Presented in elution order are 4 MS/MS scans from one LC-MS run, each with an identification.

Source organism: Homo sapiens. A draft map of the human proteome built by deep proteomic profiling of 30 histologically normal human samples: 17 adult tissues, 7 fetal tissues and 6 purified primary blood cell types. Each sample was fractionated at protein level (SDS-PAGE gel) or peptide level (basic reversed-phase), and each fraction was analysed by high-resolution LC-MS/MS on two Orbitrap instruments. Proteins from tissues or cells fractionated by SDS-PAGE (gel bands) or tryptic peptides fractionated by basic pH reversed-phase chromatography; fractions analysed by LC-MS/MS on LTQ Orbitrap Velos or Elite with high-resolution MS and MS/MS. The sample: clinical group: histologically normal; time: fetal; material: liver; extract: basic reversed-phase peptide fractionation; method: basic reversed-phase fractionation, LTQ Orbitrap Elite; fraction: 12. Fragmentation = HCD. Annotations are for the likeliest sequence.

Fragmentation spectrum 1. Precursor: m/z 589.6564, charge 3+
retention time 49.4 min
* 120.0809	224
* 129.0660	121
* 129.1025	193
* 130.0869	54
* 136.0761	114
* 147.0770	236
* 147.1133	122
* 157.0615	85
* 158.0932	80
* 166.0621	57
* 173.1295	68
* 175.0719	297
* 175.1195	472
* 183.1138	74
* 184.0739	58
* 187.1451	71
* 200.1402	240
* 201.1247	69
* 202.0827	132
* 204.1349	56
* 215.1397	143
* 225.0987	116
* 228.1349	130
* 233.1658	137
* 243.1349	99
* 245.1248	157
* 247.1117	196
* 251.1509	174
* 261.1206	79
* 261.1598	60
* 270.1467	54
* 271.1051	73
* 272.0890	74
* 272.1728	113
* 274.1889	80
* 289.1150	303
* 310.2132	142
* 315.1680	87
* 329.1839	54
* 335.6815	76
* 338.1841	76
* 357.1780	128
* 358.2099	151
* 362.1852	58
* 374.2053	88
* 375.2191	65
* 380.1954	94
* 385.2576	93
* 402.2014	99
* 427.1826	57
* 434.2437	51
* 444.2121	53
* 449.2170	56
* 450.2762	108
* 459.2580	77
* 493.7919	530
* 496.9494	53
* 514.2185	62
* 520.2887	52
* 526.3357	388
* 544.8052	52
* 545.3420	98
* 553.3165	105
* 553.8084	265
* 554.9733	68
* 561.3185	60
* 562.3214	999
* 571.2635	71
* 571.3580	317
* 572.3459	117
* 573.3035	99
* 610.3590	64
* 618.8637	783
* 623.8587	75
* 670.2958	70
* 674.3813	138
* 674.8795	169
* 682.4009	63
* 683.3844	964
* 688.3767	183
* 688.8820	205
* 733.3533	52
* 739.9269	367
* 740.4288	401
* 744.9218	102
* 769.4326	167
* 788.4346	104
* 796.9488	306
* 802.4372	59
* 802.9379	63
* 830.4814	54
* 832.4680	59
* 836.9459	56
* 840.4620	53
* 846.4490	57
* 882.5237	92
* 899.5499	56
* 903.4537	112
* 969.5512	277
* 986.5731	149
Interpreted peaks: 175.1195 = y1 +R; 272.1728 = y2 +P; 385.2576 = y3 +L; 899.5499 = y8; 450.2762 = y8++; 986.5731 = y9 +S; 493.7919 = y9++; 562.3214 = y10++ +H; 618.8637 = y11++ +L; 683.3844 = y12++ +E; 739.9269 = y13++ +L; 796.9488 = y14++ +N; 840.4620 = y15++ +S; 175.0719 = b2 +SS; 289.1150 = b3 +N; 402.2014 = b4 +L; 158.0932 = y1-NH3; 682.4009 = y6-NH3; 769.4326 = y7-NH3; 882.5237 = y8-NH3; 969.5512 = y9-NH3; 553.3165 = y10-H2O++; 553.8084 = y10-NH3++; 674.3813 = y12-H2O++; 788.4346 = y14-NH3++; 157.0615 = b2-H2O; 271.1051 = b3-H2O; 272.0890 = b3-NH3; 514.2185 = b5-NH3; 147.0770 = a2; 261.1206 = a3; 374.2053 = a4; 173.1295 = internal SL-CO; 183.1138 = internal SL-H2O; 184.0739 = internal SN-H2O; 200.1402 = internal NL-CO; 201.1247 = internal SL; 202.0827 = internal SN; 215.1397 = internal LE-CO; 225.0987 = internal HS; 228.1349 = internal NL; 243.1349 = internal LE; 251.1509 = internal LH; 315.1680 = internal SNL; 338.1841 = internal LHS; 357.1780 = internal NLE; 362.1852 = internal ELH-H2O; 380.1954 = internal ELH; 444.2121 = internal SNLE; 674.8795 = y12-H2O++ isotope; 740.4288 = y13++ isotope
Best hit: SSNLELHSLSTGRLPR, very strong, 99%
Formula: C74H127N25O25 | Calculated monoisotopic mass: 1765.9435 Da

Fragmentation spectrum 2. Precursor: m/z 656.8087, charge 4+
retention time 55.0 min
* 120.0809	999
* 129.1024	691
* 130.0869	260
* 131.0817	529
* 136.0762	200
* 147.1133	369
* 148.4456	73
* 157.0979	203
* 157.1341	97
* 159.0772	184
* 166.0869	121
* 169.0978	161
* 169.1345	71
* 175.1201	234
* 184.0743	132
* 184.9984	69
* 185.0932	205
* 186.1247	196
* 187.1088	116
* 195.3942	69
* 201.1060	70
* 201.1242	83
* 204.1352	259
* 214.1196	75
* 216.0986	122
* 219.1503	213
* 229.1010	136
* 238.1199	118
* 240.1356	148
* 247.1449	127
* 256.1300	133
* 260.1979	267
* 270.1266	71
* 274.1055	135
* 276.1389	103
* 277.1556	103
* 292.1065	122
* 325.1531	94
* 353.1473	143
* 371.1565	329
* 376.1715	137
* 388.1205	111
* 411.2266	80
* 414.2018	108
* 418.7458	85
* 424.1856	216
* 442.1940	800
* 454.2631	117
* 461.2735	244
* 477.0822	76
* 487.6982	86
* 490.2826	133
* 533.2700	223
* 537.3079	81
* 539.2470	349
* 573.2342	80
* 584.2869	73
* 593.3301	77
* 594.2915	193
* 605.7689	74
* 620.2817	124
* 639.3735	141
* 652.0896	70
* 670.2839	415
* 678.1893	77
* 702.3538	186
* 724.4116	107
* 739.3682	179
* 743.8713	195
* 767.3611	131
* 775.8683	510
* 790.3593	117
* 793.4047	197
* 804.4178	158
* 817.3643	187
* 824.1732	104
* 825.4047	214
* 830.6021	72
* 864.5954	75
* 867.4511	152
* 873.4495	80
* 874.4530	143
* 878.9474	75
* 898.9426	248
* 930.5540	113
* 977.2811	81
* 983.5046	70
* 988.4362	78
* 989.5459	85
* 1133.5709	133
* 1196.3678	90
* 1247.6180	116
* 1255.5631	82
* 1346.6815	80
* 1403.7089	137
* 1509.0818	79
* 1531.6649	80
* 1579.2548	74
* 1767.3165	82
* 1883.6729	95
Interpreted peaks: 147.1133 = y1 +K; 260.1979 = y2 +L; 461.2735 = y4 +NS; 739.3682 = y6 +YD; 867.4511 = y7 +K; 1133.5709 = y9 +HE; 1247.6180 = y10 +N; 1346.6815 = y11 +V; 1403.7089 = y12 +G; 702.3538 = y12++; 775.8683 = y13++ +M(ox); 825.4047 = y14++ +V; 898.9426 = y15++ +F; 790.3593 = y21+++; 159.0772 = b2 +SA; 256.1300 = b3 +P; 414.2018 = b5 +SA; 129.1024 = y1-H2O; 130.0869 = y1-NH3; 743.8713 = y13-CH4SO++; 767.3611 = y13-NH3++; 793.4047 = y14-CH4SO++; 238.1199 = b3-H2O; 325.1531 = b4-H2O; 131.0817 = a2; 274.1055 = internal SAD; 371.1565 = internal PSAD; 376.1715 = internal PMF; 442.1940 = internal PSADA; 539.2470 = internal PSADAP; 120.0809 = immonium F; 136.0762 = immonium Y
Best hit: SAPSADAPMFVM(ox)GVNHEKYDNSLK, very strong, 99%
Formula: C113H174N30O38S2 | Calculated monoisotopic mass: 2623.2047 Da

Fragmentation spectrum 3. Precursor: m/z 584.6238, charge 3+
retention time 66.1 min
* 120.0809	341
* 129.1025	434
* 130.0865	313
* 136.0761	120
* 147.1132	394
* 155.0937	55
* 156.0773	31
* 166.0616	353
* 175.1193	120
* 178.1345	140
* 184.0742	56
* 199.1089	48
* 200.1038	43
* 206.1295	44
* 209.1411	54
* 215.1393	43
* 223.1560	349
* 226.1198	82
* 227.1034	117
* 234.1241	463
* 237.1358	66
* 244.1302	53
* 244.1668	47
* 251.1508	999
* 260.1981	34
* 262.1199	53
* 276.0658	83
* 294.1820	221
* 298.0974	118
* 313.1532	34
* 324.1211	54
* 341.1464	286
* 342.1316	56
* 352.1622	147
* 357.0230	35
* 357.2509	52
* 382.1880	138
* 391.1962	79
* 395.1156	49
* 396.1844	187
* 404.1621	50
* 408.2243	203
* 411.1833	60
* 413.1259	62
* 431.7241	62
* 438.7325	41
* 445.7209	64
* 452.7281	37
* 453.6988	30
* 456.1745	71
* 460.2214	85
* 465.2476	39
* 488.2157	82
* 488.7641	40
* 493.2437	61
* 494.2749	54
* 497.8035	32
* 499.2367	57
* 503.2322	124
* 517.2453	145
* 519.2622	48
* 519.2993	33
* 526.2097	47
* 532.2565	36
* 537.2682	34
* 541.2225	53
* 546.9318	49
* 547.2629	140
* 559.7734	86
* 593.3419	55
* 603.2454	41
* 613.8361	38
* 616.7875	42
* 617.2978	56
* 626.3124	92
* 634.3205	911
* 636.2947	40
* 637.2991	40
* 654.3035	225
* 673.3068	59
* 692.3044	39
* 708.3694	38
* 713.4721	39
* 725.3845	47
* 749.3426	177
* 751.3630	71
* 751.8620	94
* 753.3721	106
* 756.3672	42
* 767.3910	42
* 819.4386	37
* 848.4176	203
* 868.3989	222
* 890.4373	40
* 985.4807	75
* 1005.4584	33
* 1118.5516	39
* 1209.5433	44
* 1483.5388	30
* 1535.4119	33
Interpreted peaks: 147.1132 = y1 +K; 294.1820 = y2 +F; 408.2243 = y3 +N; 537.2682 = y4 +E; 634.3205 = y5 +P; 749.3426 = y6 +D; 848.4176 = y7 +V; 985.4807 = y8 +H; 493.2437 = y8++; 613.8361 = y10++ +KL; 751.3630 = y12++ +C(cam)D; 546.9318 = y13+++ +H; 251.1508 = b2 +LH; 411.1833 = b3 +C(cam); 526.2097 = b4 +D; 654.3035 = b5 +K; 767.3910 = b6 +L; 452.7281 = b7++ +H; 1118.5516 = b9 +VD; 559.7734 = b9++; 129.1025 = y1-H2O; 130.0865 = y1-NH3; 391.1962 = y3-NH3; 519.2622 = y4-H2O; 617.2978 = y5-NH3; 636.2947 = b5-H2O; 223.1560 = a2; 626.3124 = a5; 199.1089 = internal PE-CO; 209.1411 = internal HV-CO; 227.1034 = internal PE; 234.1241 = internal NF-CO; 237.1358 = internal HV; 244.1302 = internal DK; 262.1199 = internal NF; 276.0658 = internal C(cam)D; 298.0974 = internal HC(cam); 324.1211 = internal DPE-H2O; 341.1464 = internal PEN; 342.1316 = internal DPE; 352.1622 = internal HVD; 404.1621 = internal C(cam)DK; 413.1259 = internal HC(cam)D; 456.1745 = internal DPEN; 465.2476 = internal LHVD; 488.2157 = internal PENF; 494.2749 = internal DKLH; 517.2453 = internal C(cam)DKL; 541.2225 = internal HC(cam)DK; 120.0809 = immonium F; 751.8620 = y12++ isotope
Best hit: LHC(cam)DKLHVDPENFK, very strong, 99%
Formula: C77H118N22O23S | Calculated monoisotopic mass: 1750.8461 Da

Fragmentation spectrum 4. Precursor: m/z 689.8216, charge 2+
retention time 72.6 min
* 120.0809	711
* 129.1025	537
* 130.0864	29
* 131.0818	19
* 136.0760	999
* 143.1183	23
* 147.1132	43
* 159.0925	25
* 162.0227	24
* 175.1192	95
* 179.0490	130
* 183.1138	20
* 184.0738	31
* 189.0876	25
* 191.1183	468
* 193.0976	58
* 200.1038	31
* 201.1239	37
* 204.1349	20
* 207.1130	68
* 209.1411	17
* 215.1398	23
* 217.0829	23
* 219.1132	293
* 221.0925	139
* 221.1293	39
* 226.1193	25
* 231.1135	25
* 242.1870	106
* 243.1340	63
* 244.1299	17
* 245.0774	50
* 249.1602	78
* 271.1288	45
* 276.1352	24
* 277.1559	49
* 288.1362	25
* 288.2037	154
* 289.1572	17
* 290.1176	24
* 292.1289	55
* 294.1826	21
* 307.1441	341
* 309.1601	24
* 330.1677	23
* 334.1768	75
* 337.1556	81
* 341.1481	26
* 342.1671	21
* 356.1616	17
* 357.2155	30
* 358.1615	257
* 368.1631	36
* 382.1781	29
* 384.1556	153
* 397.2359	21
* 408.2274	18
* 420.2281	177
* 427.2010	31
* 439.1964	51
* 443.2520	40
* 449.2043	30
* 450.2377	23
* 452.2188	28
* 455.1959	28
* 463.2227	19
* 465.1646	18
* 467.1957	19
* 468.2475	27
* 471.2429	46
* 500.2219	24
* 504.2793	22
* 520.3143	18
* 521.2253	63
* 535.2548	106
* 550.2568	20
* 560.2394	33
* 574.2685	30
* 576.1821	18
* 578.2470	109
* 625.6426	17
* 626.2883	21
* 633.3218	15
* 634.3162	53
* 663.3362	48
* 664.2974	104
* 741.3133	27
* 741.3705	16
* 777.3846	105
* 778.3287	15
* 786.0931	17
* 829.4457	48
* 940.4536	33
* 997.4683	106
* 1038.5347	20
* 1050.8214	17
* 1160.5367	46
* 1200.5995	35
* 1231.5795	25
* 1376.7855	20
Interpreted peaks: 179.0490 = y1 +C(cam); 307.1441 = y2 +K; 420.2281 = y3 +L; 535.2548 = y4 +D; 664.2974 = y5 +E; 777.3846 = y6 +I; 940.4536 = y7 +Y; 997.4683 = y8 +G; 1160.5367 = y9 +Y; 1231.5795 = y10 +A; 219.1132 = b2 +FA; 382.1781 = b3 +Y; 439.1964 = b4 +G; 1200.5995 = b10; 290.1176 = y2-NH3; 191.1183 = a2; 193.0976 = internal YG-CO; 215.1398 = internal IE-CO; 217.0829 = internal ED-CO; 221.0925 = internal YG; 242.1870 = internal LK; 243.1340 = internal IE; 245.0774 = internal ED; 249.1602 = internal YI-CO; 277.1559 = internal YI; 292.1289 = internal AYG; 334.1768 = internal GYI; 357.2155 = internal DLK; 358.1615 = internal IED; 384.1556 = internal YGY; 455.1959 = internal AYGY; 463.2227 = internal GYIE; 471.2429 = internal IEDL; 521.2253 = internal YIED; 120.0809 = immonium F; 136.0760 = immonium Y
Best hit: FAYGYIEDLKC(cam), very strong, 99%
Formula: C64H91N13O19S | Calculated monoisotopic mass: 1377.6275 Da